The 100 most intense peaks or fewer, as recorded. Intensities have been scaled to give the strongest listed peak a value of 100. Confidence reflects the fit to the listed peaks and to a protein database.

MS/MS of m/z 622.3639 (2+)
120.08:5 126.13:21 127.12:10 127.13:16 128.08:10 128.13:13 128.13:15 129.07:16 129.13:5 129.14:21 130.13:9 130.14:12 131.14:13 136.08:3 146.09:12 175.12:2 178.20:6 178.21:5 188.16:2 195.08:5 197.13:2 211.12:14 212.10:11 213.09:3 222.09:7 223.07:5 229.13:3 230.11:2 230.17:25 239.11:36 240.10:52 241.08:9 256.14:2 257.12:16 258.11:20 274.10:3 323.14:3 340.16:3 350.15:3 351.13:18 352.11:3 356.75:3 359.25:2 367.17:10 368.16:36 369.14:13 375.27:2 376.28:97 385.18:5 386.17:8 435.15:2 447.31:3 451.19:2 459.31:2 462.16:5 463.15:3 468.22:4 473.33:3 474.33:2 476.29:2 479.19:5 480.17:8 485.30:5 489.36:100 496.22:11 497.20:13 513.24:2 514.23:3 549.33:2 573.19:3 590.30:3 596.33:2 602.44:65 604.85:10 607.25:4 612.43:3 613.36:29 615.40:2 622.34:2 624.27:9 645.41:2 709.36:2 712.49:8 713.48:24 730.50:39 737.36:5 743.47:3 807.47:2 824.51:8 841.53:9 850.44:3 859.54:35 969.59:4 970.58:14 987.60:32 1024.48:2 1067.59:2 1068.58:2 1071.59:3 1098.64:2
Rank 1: QQQEQLLK[TMT6plex] (prob. 0.99)
PTMs: a TMT 6/10/11-plex tag on K8
Calculated mass: 1242.7135 Da
Precursor error: -0.2 ppm
Cleavages seen: 6 of 7
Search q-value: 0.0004
Protein match: Protein PRRC2A (Prrc2a, Q7TSC1)
Taxon: Mus musculus
Residues whose order the peaks leave open: none
Peak assignments: 126.13 tag reporter, 127.12 tag reporter, 127.13 tag reporter, 128.13 tag reporter, 128.13 tag reporter, 129.13 tag reporter, 129.14 tag reporter, 130.13 tag reporter, 130.14 tag reporter, 131.14 tag reporter, 229.13 a2, 230.11 int(QE-CO), 230.17 whole tag, 239.11 b2-H2O, 240.10 b2-NH3, 257.12 b2, 258.11 int(QE), 359.25 y1-NH3, 367.17 b3-H2O, 368.16 b3-NH3, 376.28 y1, 385.18 b3, 386.17 int(QQE), 485.30 y6-H2O(2+), 489.36 y2, 496.22 b4-H2O, 497.20 b4-NH3, 514.23 b4, 549.33 y7-H2O(2+), 602.44 y3, 613.36 precursor-H2O(2+), 624.27 b5-H2O, 712.49 y4-H2O, 713.48 y4-NH3, 730.50 y4, 737.36 b6-H2O, 841.53 y5-H2O, 850.44 b7-H2O, 859.54 y5, 969.59 y6-H2O, 970.58 y6-NH3, 987.60 y6, 1098.64 y7-NH3

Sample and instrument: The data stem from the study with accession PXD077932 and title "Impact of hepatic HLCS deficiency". Sample: Mus musculus. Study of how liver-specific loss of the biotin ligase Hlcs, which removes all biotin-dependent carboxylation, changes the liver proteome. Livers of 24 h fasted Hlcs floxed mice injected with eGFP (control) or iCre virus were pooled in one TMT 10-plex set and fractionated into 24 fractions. The sample: run type: fraction series; material: liver; genotype: Hlcs floxed; time: 24 h fasted; tmt mix: eGFP-injected control and iCre-injected Hlcs liver knockout; fraction: 9. The proteins underwent trypsin digestion. Acquisition: HCD on Orbitrap Fusion Lumos.